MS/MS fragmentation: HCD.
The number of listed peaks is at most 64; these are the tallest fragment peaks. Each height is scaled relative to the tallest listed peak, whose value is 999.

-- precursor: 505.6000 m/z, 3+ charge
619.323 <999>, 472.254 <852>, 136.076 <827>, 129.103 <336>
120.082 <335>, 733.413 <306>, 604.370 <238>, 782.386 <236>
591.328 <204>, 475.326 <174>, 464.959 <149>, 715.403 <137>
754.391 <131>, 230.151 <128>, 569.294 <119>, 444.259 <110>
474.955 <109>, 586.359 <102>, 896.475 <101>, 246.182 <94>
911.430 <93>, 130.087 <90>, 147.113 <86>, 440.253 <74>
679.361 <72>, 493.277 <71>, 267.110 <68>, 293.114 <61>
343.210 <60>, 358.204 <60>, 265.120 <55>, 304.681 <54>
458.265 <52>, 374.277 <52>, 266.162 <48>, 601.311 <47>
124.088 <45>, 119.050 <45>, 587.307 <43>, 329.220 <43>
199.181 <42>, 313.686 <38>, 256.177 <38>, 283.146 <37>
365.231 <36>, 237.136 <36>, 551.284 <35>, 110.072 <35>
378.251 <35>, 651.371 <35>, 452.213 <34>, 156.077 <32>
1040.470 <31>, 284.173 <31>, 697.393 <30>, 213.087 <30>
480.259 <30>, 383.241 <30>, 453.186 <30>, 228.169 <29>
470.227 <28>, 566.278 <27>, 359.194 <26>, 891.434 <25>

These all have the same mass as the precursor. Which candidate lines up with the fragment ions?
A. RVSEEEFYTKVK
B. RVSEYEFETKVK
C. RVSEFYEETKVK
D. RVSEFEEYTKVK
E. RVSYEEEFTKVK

The answer is C. Matched ions (b and y): 8 for A, 10 for B, 14 for C, 10 for D and 7 for E.

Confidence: 0.99
Peaks accounted for:
120.08  immonium F
129.10  y1-H2O
130.09  y1-NH3
136.08  immonium Y
147.11  y1
228.17  y2-H2O
230.15  internal TK
246.18  y2
256.18  b2
265.12  internal YE-CO
293.11  internal YE
329.22  internal TKV
343.21  b3
358.20  y6-H2O(2+)
359.19  internal ETK
374.28  y3
444.26  a4
458.27  internal ETKV
472.25  b4
475.33  y4
586.36  y5-H2O
591.33  a5
601.31  b5-H2O
604.37  y5
619.32  b5
715.40  y6-H2O
733.41  y6
754.39  a6
782.39  b6
896.48  y7
911.43  b7
1040.47  b8